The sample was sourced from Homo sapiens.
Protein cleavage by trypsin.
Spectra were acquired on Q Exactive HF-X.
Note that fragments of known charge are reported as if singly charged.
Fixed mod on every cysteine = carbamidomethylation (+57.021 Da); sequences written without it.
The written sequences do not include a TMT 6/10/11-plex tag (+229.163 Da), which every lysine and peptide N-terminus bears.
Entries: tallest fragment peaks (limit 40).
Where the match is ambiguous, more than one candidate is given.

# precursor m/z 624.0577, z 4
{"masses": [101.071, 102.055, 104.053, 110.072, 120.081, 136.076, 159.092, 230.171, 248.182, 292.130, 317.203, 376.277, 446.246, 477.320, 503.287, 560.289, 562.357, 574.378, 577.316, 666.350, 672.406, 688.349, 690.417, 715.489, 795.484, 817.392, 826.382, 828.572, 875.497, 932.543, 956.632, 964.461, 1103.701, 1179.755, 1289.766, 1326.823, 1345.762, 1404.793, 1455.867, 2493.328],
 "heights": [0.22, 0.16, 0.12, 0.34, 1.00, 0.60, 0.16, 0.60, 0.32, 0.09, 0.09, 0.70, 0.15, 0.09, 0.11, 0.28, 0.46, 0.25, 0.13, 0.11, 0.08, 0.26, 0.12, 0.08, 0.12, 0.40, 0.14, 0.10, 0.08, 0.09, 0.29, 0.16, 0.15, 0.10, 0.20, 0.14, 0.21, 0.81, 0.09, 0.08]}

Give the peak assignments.
y1 +K 376.277
y2 +W 562.357
y3 +Q 690.417
y5 +GQ 875.497
b1 +S 317.203
b2 +E 446.246
b3 +N 560.289
b4 +Q 688.349
b5 +E 817.392
b6 +F 964.461
y3-H2O 672.406
int. YQ 292.130
immonium Q 101.071
immonium E 102.055
immonium F 120.081
immonium Y 136.076
immonium W 159.092
cleaved tag 230.171

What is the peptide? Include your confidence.
- SENQEFYQDTFGQQWK [almost certain, 99%]